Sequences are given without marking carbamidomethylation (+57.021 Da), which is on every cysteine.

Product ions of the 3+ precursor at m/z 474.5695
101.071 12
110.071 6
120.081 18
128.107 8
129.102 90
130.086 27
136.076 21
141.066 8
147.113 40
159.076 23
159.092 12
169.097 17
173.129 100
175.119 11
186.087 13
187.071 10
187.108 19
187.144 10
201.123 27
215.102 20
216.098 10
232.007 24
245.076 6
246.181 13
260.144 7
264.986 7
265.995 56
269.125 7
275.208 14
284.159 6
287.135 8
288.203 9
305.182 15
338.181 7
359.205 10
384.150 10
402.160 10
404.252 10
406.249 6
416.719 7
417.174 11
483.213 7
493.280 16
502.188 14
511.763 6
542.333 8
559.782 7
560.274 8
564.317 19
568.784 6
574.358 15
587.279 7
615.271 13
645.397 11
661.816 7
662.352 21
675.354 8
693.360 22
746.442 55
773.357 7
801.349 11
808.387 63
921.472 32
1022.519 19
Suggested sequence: VDANTLDEASMKK - 0.99
Modified residues: none; Chemical formula: C58H100N16O23S; Precursor mass error: -0.1 ppm; Intensity explained: 41%; Backbone bonds with an ion: 12 of 12
Annotated peaks:
101.071 12 ?
110.071 6 ?
120.081 18 ?
128.107 8 ?
129.102 90 y1-H2O
130.086 27 y1-NH3
136.076 21 ?
141.066 8 ?
147.113 40 y1
159.076 23 ?
159.092 12 ?
169.097 17 ?
173.129 100 ?
175.119 11 ?
186.087 13 ?
187.071 10 ?
187.108 19 a2
187.144 10 ?
201.123 27 ?
215.102 20 b2
216.098 10 ?
232.007 24 ?
245.076 6 ?
246.181 13 ?
260.144 7 ?
264.986 7 ?
265.995 56 ?
269.125 7 internal ANT-H2O
275.208 14 y2
284.159 6 ?
287.135 8 internal ANT
288.203 9 ?
305.182 15 ?
338.181 7 y6-H2O^2
359.205 10 ?
384.150 10 ?
402.160 10 internal DANT
404.252 10 ?
406.249 6 y3
416.719 7 ?
417.174 11 ?
483.213 7 ?
493.280 16 y4
502.188 14 ?
511.763 6 y9^2
542.333 8 ?
559.782 7 y10-H2O^2
560.274 8 y10-NH3^2
564.317 19 y5
568.784 6 y10^2
574.358 15 ?
587.279 7 ?
615.271 13 ?
645.397 11 ?
661.816 7 y12^2
662.352 21 ?
675.354 8 y6-H2O
693.360 22 y6
746.442 55 ?
773.357 7 ?
801.349 11 ?
808.387 63 y7
921.472 32 y8
1022.519 19 y9

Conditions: Source species: Segatella baroniae B14. Sample details: strain: B14; material: cells; medium: M2-B. Cleavage enzyme: trypsin. Peptides were fragmented with HCD and the spectra were recorded on Q Exactive HF.